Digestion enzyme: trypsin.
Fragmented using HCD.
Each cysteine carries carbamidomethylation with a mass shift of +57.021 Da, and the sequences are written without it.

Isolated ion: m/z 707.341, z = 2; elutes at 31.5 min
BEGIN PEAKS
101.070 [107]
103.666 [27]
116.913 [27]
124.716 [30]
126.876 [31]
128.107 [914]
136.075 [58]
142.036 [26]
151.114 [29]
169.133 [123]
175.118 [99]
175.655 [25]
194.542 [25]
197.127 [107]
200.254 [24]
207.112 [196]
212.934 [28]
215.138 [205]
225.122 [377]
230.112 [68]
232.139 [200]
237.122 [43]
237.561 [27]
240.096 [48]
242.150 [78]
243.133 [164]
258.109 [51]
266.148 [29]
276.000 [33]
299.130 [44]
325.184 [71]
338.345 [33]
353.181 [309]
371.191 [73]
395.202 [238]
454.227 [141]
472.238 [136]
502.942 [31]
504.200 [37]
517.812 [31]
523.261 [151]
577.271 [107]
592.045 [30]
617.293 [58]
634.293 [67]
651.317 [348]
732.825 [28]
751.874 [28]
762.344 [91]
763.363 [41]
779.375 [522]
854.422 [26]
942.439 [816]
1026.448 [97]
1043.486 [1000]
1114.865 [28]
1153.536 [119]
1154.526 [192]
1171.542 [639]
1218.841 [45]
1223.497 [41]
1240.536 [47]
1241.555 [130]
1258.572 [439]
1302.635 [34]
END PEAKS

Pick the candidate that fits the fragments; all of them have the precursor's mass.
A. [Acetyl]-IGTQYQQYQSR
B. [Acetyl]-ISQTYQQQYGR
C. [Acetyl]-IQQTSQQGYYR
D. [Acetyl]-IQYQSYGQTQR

B = [Acetyl]-ISQTYQQQYGR.

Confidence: 99%
Ion assignments: y1 175.118, y2 232.139, y3 395.202, y4 523.261, y5 651.317, y6 779.375, y7 942.439, y8 1043.486, y9 1171.542, y10 1258.572, b2 243.133, b3 371.191, b4 472.238, b6 763.363, y5-17 634.293, y6-17 762.344, y9-18 1153.536, y9-17 1154.526, y9-18^2 577.271, y10-17 1241.555, b2-18 225.122, b3-18 353.181, b4-18 454.227, b5-18 617.293, a1 128.107, a2 215.138, QT internal 230.112, imm Q 101.070, imm Y 136.075